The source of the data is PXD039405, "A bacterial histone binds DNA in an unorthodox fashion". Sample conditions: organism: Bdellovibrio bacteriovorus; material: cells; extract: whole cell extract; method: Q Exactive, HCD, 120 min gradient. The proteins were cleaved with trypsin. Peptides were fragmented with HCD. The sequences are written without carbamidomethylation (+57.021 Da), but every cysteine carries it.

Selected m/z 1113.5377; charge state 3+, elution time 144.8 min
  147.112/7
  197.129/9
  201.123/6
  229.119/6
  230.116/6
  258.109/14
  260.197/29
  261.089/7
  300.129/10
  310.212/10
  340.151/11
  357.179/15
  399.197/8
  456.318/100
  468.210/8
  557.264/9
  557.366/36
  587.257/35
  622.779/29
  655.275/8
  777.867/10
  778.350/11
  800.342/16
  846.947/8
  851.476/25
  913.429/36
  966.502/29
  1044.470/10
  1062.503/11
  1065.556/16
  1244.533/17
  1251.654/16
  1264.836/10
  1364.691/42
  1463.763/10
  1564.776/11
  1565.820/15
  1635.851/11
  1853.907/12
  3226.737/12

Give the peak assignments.
y1: 147.112
y2: 260.197
y4: 456.318
y5: 557.366
y7: 851.476
y8: 966.502
y9: 1065.556
y12: 1364.691
y13: 1463.763
y14: 1564.776
y15: 1635.851
y17: 1853.907
b2: 258.109
b3: 357.179
b7: 800.342
b8: 913.429
b9: 1044.470
b11: 1244.533
b3-17: 340.151
b4-17: 468.210
a2: 230.116
internal PV: 197.129
internal TV: 201.123
internal EV: 229.119
internal ME: 261.089
internal NNA: 300.129
internal PVL: 310.212
internal VNNA: 399.197

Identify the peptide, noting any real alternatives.
QEVQEADIMEALQSMATVNNAVDYMTPVLK
Probability: 99%
Competing matches: none in contention

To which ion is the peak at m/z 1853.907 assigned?
m/z 1853.907 is y17: the last 17 residues (SMATVNNAVDYMTPVLK), charge 1+.

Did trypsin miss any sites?
None were missed.